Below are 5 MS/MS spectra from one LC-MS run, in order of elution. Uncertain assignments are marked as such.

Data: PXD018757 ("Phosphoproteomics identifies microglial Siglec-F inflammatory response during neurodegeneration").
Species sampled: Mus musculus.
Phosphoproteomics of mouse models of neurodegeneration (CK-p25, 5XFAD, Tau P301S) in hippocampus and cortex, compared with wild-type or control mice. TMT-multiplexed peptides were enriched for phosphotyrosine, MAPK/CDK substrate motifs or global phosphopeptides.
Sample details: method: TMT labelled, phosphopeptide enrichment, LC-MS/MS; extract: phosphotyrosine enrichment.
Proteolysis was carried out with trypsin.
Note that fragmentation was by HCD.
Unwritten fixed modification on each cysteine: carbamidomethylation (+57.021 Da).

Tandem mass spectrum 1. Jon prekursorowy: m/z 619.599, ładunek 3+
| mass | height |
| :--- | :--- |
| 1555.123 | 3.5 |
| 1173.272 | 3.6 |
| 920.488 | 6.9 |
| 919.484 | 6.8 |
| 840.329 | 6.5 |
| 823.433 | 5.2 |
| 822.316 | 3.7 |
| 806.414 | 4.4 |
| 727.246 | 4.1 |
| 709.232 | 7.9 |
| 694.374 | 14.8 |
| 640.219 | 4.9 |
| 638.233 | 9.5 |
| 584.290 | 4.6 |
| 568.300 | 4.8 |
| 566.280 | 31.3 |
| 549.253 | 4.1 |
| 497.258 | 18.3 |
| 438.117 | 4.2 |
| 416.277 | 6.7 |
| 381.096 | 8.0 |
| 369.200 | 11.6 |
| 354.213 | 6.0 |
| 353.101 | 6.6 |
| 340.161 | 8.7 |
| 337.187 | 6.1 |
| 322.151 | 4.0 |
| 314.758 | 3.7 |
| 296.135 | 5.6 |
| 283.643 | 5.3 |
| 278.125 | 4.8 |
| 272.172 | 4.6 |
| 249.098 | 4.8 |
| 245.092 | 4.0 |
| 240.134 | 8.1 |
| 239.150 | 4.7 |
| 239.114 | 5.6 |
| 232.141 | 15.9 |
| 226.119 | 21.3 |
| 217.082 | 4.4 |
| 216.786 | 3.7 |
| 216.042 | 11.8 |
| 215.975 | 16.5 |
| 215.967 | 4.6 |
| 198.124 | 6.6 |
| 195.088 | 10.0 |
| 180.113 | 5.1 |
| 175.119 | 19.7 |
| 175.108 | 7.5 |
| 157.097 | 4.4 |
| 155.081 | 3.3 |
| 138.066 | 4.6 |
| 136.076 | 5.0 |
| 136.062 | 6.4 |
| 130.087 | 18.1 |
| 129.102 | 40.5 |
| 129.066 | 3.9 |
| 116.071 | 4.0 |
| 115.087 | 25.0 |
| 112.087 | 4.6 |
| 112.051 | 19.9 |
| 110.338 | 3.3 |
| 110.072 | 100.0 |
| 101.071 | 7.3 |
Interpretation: TTHY(+79.97)GSLPQKS(+79.97)QHGR - firm
Theoretical neutral mass: 1855.7768 Da
From protein: Myelin basic protein (Mbp, P04370)
Position in protein: 196-210
Fragment ions:
101.071	imm(Q)
110.072	imm(H)
112.087	imm(R-NH3)
136.076	imm(Y)
175.108	a2
175.119	y1
195.088	internal HG
198.124	internal PQ-CO
216.042	imm(Y(ph))
226.119	internal PQ
232.141	y2
239.114	internal TH
283.643	y5-H3PO4 2+
322.151	b3-H2O
340.161	b3
353.101	internal HY(+79.97)-CO
354.213	internal PQK
369.200	y3
381.096	internal HY(+79.97)
438.117	internal HY(+79.97)G
497.258	y4
566.280	y5-H3PO4
640.219	b5
694.374	y6-H3PO4
709.232	b6-H2O
727.246	b6
822.316	b7-H2O
840.329	b7
919.484	y8-H3PO4
920.488	y8-H3PO4 isotope

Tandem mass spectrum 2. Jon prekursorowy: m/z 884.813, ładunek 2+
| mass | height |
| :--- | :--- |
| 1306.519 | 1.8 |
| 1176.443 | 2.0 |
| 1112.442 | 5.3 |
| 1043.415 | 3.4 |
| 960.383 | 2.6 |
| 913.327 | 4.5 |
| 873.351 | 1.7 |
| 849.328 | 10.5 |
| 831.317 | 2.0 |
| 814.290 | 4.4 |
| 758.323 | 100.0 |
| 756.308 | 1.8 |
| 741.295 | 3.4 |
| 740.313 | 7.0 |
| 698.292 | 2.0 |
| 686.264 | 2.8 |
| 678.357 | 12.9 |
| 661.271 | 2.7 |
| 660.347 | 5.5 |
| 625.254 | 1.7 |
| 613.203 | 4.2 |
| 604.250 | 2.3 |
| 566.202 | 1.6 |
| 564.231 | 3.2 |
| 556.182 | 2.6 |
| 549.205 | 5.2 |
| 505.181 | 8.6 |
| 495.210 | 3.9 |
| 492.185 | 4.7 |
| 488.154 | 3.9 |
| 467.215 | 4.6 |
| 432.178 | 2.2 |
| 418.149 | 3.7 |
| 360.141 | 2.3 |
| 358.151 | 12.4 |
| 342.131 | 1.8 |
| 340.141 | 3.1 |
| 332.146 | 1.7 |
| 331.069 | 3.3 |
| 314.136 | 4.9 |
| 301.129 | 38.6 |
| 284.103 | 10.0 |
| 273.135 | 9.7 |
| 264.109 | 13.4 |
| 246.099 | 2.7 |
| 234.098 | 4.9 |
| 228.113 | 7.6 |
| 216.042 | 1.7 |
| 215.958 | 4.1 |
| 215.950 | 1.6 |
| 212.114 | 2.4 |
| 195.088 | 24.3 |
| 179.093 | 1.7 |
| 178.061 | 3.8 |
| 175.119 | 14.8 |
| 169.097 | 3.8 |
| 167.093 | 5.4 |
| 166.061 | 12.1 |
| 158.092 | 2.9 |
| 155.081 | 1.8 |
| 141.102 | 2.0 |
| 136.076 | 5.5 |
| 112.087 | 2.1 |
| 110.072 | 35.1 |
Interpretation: YHGHS(+79.97)M(+15.99)SDPGVSY(+79.97)R - good
Theoretical neutral mass: 1767.6114 Da
From protein: Pyruvate dehydrogenase E1 component subunit alpha, somatic form, mitochondrial (Pdha1, P35486)
Position in protein: 289-302
Fragment ions:
110.072	imm(H)
112.087	imm(R-NH3)
136.076	imm(Y)
155.081	internal PG
158.092	y1-NH3
167.093	internal HG-CO
175.119	y1
195.088	internal HG
216.042	imm(Y(ph))
273.135	a2
301.129	b2
331.069	internal SY(+79.97)
332.146	internal HGH
340.141	b3-H2O
358.151	b3
418.149	y2
467.215	a4
488.154	y3-NH3
495.210	b4
505.181	y3
564.231	b5-H3PO4
604.250	y4
661.271	y5
740.313	y6-H2O
741.295	y6-NH3
758.323	y6
873.351	y7
913.327	b8-H3PO4
960.383	y8
1043.415	y9-CH4SO
1176.443	y10-H3PO4

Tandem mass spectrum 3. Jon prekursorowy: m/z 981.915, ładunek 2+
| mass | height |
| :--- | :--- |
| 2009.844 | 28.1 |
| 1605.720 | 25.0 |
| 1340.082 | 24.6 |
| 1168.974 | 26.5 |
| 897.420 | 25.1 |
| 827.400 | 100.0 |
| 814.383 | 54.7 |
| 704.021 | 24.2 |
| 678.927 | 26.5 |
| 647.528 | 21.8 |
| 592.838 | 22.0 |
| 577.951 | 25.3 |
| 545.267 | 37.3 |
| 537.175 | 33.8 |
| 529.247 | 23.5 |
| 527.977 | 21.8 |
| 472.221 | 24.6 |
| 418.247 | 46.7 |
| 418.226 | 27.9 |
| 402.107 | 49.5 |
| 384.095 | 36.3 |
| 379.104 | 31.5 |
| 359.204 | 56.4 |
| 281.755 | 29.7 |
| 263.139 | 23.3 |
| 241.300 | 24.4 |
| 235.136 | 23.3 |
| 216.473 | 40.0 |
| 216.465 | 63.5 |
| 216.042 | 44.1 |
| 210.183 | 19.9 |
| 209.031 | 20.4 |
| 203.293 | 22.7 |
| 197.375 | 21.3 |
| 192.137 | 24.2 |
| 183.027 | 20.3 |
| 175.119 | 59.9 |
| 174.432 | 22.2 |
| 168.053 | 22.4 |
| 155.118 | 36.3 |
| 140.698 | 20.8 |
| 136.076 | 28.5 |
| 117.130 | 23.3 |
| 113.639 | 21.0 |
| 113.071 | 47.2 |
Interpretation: ASY(+79.97)YVVSGNDPANGEPSR - tentative
Fragment ions:
136.076	imm(Y)
175.119	y1
216.042	imm(Y(ph))
359.204	y3
384.095	b3-H2O
402.107	b3
545.267	y5
827.400	y8

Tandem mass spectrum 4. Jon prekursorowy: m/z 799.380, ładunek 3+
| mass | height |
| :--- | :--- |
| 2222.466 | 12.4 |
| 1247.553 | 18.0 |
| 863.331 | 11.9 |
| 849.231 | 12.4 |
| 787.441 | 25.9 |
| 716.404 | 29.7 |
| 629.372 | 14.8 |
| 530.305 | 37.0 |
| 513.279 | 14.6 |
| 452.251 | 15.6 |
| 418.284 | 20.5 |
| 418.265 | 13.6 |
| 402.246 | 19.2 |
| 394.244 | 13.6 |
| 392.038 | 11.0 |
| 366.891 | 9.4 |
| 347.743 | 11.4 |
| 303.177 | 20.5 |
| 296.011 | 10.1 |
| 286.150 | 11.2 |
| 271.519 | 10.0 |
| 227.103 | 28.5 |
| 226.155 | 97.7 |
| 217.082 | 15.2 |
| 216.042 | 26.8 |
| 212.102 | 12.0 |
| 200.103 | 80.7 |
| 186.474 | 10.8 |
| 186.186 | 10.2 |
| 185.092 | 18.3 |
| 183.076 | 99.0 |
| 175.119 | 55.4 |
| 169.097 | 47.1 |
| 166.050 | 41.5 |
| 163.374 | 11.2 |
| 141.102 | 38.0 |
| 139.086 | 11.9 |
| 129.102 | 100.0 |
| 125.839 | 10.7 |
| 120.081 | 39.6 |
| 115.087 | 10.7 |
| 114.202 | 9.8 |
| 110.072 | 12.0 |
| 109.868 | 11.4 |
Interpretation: AQPAPKPEPSFSEY(+79.97)ASVQVQR - tentative; or AQPAPKPEPSFS(+79.97)EYASVQVQR - speculative; or AQPAPKPEPS(+79.97)FSEYASVQVQR - speculative
The doubt is over which residue is modified.
Fragment ions, assuming the first:
120.081	imm(F)
175.119	y1
183.076	b2-NH3
200.103	b2
216.042	imm(Y(ph))
286.150	y2-NH3
303.177	y2
394.244	internal PAPK
402.246	y3
452.251	internal PKPE
513.279	y4-NH3
530.305	y4
629.372	y5
716.404	y6
787.441	y7

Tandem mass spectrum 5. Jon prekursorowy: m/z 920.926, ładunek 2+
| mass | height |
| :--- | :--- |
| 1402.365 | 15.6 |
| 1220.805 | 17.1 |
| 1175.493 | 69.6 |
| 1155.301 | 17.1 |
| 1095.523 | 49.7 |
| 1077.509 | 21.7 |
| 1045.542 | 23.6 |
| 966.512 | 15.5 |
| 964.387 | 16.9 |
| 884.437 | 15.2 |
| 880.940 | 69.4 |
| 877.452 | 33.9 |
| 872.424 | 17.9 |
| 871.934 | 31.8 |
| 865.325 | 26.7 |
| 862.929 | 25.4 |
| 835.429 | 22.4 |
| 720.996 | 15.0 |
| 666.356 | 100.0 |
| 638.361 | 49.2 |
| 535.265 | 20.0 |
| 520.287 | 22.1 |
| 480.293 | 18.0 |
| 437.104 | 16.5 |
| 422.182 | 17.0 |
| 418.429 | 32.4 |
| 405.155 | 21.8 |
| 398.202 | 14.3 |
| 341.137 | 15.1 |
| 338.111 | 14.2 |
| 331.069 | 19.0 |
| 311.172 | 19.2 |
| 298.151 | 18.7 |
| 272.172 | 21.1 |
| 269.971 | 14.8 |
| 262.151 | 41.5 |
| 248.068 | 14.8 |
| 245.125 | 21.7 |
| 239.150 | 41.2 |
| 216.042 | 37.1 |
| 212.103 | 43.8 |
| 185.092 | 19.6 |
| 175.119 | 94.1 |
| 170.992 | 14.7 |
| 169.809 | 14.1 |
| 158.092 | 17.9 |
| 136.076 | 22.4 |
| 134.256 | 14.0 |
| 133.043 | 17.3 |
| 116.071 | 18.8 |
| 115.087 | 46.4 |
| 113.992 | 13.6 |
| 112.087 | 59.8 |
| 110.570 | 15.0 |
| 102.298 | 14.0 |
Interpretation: (-17.03)-QLVRGEPNVSY(+79.97)ICSR - fair; or (-17.03)-QLVRGEPNVS(+79.97)YICSR - speculative
The doubt is over which residue is modified.
Fragment ions, assuming the first:
112.087	imm(R-NH3)
133.043	imm(C(cam))
136.076	imm(Y)
158.092	y1-NH3
175.119	y1
216.042	imm(Y(ph))
245.125	y2-NH3
262.151	y2
311.172	internal PNV
398.202	internal PNVS
405.155	y3-NH3
422.182	y3
480.293	b4
520.287	b5-NH3
535.265	y4
638.361	a6
666.356	b6
865.325	y6
871.934	precursor-H3PO4 2+
877.452	b8
964.387	y7
1045.542	b10-H2O
1175.493	y9